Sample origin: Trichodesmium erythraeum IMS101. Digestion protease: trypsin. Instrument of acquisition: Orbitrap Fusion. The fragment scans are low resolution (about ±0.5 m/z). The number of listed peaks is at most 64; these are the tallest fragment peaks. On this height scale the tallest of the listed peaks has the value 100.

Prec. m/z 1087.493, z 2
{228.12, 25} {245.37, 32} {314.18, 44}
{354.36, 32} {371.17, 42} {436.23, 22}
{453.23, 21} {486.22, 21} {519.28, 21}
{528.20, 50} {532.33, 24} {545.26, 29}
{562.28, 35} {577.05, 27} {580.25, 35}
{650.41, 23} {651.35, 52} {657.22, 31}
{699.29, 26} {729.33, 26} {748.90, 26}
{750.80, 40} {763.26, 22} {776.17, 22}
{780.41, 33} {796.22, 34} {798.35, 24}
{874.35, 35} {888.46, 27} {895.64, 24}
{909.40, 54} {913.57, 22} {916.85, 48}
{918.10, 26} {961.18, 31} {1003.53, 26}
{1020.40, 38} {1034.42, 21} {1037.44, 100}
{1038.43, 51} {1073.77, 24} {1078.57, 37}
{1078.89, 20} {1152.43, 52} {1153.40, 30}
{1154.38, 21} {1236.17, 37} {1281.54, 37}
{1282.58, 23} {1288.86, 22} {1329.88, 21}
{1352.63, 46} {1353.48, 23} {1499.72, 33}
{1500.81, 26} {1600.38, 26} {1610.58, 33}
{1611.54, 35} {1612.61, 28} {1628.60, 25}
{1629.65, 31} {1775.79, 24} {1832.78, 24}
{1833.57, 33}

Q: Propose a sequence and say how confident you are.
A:
  GGGGLGFEFAEDKEEAQYNR | 0.99

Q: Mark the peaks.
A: 1037.44 -> y8; 909.40 -> y7; 1152.43 -> y9; 651.35 -> y5; 1038.43 -> y8 isotope; 528.20 -> b7-H2O; 916.85 -> y15^2; 1352.63 -> y11; 314.18 -> a5; 371.17 -> a6; 750.80 -> y12^2; 1281.54 -> y10; 1078.57 -> prec-H2O^2; 580.25 -> y4; 562.28 -> y4-H2O; 780.41 -> y6; 1499.72 -> y12; 1629.65 -> y13 isotope; 657.22 -> b8-H2O; 1153.40 -> y9 isotope; 888.46 -> y14^2; 1500.81 -> y12 isotope; 1628.60 -> y13; 1832.78 -> y15; 1775.79 -> y14; 1353.48 -> y11 isotope; 1282.58 -> y10 isotope; 763.26 -> y6-NH3

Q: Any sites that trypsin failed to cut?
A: The count is 1, after K13.

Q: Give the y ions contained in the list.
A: y4, y5, y6, y7, y8, y9, y10, y11, y12, y13, y14 and y15.

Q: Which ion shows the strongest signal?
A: m/z 1037.44 is y8: the last 8 residues (KEEAQYNR), charge 1+.

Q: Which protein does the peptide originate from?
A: ATPase AAA-2 (Tery_3380, Q10Z43), residues 668 to 687.